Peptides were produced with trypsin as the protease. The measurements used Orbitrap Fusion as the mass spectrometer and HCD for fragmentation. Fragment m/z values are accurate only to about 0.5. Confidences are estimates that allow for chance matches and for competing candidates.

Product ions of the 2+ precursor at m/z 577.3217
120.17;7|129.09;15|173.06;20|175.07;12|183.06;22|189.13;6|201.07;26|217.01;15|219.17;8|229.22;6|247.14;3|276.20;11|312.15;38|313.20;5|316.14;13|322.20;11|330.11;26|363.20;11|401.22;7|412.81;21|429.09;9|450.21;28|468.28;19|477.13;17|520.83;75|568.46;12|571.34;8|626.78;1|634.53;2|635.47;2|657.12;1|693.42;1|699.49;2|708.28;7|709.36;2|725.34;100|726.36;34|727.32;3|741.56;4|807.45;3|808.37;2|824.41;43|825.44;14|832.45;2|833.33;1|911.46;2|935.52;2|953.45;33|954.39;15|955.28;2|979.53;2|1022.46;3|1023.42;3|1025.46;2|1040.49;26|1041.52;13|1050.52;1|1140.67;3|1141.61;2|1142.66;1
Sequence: LSEVFKQFR (99%)
Chemical formula: C54H84N14O14 | Mass error: -0.3 ppm | Intensity explained: 85% | Cleavages seen: 7 of 8 | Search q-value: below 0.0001 | Precursor neutral mass: 1152.629 Da
Identified fragments:
m/z 725.34: y5
m/z 520.83: y8²⁺
m/z 824.41: y6
m/z 312.15: b3-H2O
m/z 726.36: y5 isotope
m/z 953.45: y7
m/z 450.21: y3
m/z 201.07: b2
m/z 330.11: b3
m/z 1040.49: y8
m/z 183.06: b2-H2O
m/z 412.81: y6²⁺
m/z 173.06: a2
m/z 468.28: y7-H2O²⁺
m/z 477.13: y7²⁺
m/z 954.39: y7 isotope
m/z 825.44: y6 isotope
m/z 1041.52: y8 isotope
m/z 175.07: y1
m/z 568.46: parent-H2O²⁺
m/z 322.20: y2
m/z 363.20: y5²⁺
m/z 429.09: b4
m/z 120.17: F immonium
m/z 401.22: a4
m/z 708.28: y5-NH3
m/z 1023.42: y8-NH3
m/z 807.45: y6-NH3
m/z 1022.46: y8-H2O
m/z 709.36: y5-NH3 isotope
m/z 935.52: y7-H2O
m/z 832.45: b7
m/z 979.53: b8
m/z 808.37: y6-NH3 isotope
m/z 833.33: b7 isotope